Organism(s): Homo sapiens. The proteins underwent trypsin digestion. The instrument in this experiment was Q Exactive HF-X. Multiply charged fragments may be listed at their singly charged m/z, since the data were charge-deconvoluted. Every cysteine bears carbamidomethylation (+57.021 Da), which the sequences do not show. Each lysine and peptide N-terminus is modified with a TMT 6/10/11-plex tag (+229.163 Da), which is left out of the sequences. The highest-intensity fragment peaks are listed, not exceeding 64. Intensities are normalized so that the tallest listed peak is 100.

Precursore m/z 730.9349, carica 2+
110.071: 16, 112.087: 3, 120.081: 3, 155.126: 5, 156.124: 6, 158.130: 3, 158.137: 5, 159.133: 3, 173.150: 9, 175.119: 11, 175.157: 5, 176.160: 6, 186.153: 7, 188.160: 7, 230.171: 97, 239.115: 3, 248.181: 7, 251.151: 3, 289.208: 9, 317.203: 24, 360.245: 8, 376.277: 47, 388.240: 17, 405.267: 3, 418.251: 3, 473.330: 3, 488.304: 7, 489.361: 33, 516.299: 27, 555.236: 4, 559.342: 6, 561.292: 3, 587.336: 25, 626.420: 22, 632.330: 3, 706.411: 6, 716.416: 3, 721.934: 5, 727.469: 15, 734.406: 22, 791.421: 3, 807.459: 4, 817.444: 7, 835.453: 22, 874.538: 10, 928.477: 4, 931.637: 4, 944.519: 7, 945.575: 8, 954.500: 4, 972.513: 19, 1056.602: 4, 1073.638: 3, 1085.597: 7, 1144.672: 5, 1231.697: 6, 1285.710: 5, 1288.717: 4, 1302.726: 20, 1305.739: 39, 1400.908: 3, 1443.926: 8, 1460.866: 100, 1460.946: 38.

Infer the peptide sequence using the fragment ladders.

Precursor m/z 730.9349, charge 2+, neutral mass 1459.855 Da.

From a start of water plus a proton (19.018), the y ions read from the C-terminal end:
y1 376.277: +357.259 = K(+229.16)
y2 489.361: +113.084 = L/I
y3 626.420: +137.059 = H
y4 727.469: +101.049 = T
y5 874.538: +147.069 = F
y6 945.575: +71.037 = A
y7 1073.638: +128.063 = Q
y8 1144.672: +71.034 = A
Difference between MH+ and the last y ion: 316.19 = S with the terminal +229.16

The b ions, taken from the N-terminus, build up from a proton (1.007):
b1 317.203: +316.196 = S with the terminal +229.16
b2 388.240: +71.037 = A
b3 516.299: +128.059 = Q
b4 587.336: +71.037 = A
b5 734.406: +147.070 = F
b6 835.453: +101.047 = T
b7 972.513: +137.060 = H
b8 1085.597: +113.084 = L/I
Difference between MH+ less water and the last b ion: 357.25 = K(+229.16)

It matches SAQAFTHLK, which is 1459.855 Da by calculation. Telling L from I takes more than these masses.

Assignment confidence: 99%
What each peak is: 376.277 y1 | 489.361 y2 | 626.420 y3 | 727.469 y4 | 874.538 y5 | 945.575 y6 | 1073.638 y7 | 1144.672 y8 | 317.203 b1 | 388.240 b2 | 516.299 b3 | 587.336 b4 | 734.406 b5 | 835.453 b6 | 972.513 b7 | 1085.597 b8 | 1056.602 y7-17 | 817.444 b6-18 | 954.500 b7-18 | 289.208 a1 | 360.245 a2 | 488.304 a3 | 559.342 a4 | 706.411 a5 | 807.459 a6 | 944.519 a7 | 721.934 prec-18(2+) | 1460.866 prec | 239.115 internal-TH | 251.151 internal-HL | 110.071 Imm-H | 120.081 Imm-F | 230.171 whole tag